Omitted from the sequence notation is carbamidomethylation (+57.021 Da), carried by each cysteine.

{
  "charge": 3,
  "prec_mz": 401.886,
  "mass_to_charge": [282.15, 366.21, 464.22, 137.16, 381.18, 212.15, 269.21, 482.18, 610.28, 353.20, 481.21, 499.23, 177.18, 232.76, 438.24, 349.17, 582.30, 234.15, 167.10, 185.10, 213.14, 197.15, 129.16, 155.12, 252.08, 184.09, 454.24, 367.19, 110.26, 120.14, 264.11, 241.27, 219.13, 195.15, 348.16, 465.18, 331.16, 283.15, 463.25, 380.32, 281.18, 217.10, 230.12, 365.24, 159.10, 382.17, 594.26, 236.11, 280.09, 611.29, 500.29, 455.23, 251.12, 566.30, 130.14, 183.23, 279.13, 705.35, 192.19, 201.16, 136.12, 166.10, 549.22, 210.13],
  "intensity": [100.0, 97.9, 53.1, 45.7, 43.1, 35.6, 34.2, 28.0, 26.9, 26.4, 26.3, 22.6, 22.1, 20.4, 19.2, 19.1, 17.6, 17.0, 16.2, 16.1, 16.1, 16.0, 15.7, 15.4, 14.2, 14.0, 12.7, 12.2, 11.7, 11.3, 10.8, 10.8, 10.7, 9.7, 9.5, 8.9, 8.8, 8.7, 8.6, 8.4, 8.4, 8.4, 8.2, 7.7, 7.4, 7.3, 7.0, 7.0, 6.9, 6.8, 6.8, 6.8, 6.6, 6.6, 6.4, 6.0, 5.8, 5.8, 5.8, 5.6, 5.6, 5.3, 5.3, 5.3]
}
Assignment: R[+10.0083]DVTQLDPNK[+8.0142], probability 99%
PTMs: a heavy SILAC label on R1 and a heavy SILAC label on K10
Calculated monoisotopic mass: 1202.6374 Da
From protein: FAS-associated factor 1 (FAF1, Q9UNN5)
Position in protein: 622-631
Organism: Homo sapiens
Measured neutral mass: 1202.636 Da
Order not fixed by the main ion series: R1-D2
Fragment matches: 137.16 is y1-H2O, 155.12 is y1, 241.27 is y4++, 251.12 is y2-H2O, 252.08 is y2-NH3, 264.11 is b2-H2O, 269.21 is y2, 282.15 is b2, 348.16 is y3-H2O, 349.17 is y3-NH3, 366.21 is y3, 367.19 is y3 isotope, 381.18 is b3, 382.17 is b3 isotope, 454.24 is a4, 463.25 is y4-H2O, 464.22 is b4-H2O or y4-NH3, 481.21 is y4, 482.18 is b4, 594.26 is y5, 610.28 is b5, 611.29 is b5 isotope

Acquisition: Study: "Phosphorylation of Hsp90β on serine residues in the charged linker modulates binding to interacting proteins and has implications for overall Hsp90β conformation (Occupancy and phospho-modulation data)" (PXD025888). Sample from Homo sapiens. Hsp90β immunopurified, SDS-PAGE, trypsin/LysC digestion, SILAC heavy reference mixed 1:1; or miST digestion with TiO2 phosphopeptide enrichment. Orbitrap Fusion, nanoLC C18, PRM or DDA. Mass spectrometer: Orbitrap Fusion. Fragment tolerance: 0.5 m/z.